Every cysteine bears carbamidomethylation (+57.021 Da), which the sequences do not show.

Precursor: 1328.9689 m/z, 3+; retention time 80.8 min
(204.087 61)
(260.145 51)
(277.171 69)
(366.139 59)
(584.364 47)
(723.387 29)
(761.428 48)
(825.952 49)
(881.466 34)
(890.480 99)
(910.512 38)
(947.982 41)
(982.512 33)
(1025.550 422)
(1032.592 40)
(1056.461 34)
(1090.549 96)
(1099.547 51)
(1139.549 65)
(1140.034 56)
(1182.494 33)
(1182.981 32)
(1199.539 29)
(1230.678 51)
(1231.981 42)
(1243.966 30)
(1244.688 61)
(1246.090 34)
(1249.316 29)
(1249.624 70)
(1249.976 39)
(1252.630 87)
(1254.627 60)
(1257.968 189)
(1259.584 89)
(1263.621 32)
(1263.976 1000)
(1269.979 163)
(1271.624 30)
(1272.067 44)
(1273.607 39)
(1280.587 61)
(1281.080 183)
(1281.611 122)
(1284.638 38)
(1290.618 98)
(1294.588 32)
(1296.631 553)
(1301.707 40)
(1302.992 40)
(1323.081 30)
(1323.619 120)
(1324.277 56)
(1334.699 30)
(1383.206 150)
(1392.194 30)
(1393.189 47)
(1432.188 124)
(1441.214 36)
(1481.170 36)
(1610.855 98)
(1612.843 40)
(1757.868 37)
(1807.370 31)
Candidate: NR(+6.02)PPLPAGTNS(+79.97)K(+4.03)GPPDFSS(+79.97)DEER(+6.02)EPTPVLGSGAAAAGR(+6.02)
Confidence: weak, 50%
Alternatives: NR(+6.02)PPLPAGTNS(+79.97)K(+4.03)GPPDFS(+79.97)SDEER(+6.02)EPTPVLGSGAAAAGR(+6.02), very weak, 30%
From protein: Lamina-associated polypeptide 2, isoform alpha (TMPO, P42166)
Organism: Homo sapiens
Identified fragments (first sequence):
- 723.387: y9
- 1032.592: y12
- 1230.678: y14
- 761.428: y16 2+
- 825.952: y17 2+
- 890.480: y18 2+
- 947.982: y19 2+
- 1481.170: y28 2+
- 277.171: b2
- 584.364: b5
- 910.512: b9
- 881.466: y18-H2O 2+
- 982.512: y20-H3PO4 2+
- 1099.547: y22-H3PO4 2+
- 1139.549: y22-H2O 2+
- 1140.034: y22-NH3 2+
- 1294.588: y25-NH3 2+
- 1323.081: y26-NH3 2+
- 1432.188: y28-H3PO4 2+
- 260.145: b2-NH3

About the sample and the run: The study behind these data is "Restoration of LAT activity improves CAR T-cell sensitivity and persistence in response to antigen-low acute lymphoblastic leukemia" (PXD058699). organism=Homo sapiens. Sample details: strain: Jurkat (CD22BBz CAR clone) co-incubated with NALM6; material: cells; time: 15 min co-incubation; extract: phosphopeptides (TiO2 and Fe-NTA enrichment); fraction: high pH fraction 11. Proteolysis: trypsin. Instrument and fragmentation method: Q Exactive HF-X, HCD.